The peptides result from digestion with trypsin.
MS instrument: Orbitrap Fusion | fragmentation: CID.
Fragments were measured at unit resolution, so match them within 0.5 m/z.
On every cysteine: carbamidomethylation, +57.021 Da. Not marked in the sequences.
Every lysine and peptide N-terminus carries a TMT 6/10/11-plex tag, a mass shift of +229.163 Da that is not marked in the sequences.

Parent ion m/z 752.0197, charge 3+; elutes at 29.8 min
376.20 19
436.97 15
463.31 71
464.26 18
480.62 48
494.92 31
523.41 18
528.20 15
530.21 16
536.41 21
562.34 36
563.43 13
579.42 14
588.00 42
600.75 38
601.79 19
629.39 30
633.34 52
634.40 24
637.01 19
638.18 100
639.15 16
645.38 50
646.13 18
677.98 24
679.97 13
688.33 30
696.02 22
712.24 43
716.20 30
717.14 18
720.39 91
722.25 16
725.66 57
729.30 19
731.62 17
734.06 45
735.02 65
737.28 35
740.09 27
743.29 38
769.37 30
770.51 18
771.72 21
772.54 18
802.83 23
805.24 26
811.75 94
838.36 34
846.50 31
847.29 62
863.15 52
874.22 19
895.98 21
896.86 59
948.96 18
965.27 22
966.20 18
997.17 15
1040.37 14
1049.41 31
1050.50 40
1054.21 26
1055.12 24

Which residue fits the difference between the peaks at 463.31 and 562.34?
Taking the difference yields 99.03, in agreement with valine (V), residue mass 99.07.

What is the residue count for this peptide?
16 residues.

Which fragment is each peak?
376.20 y1
463.31 y2
464.26 y2 M+1
494.92 b6^2
523.41 b7^2
562.34 y3
563.43 y3 M+1
588.00 b8^2
633.34 y4
634.40 y4 M+1
645.38 b9^2
725.66 b10^2
737.28 b4
805.24 y6
811.75 b12^2
847.29 b13^2
874.22 b5
896.86 b14^2
965.27 y7

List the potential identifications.
EYSQHNGEDCGDAVSK, secure

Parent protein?
Calmodulin-regulated spectrin-associated protein 1 (CAMSAP1, Q5T5Y3), residues 938 to 953.

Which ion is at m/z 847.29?
m/z: 847.29 | Ion: b13^2 | Description: the first 13 residues (EYSQHNGEDCGDA), charge 2+

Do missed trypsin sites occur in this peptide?
No missed cleavages.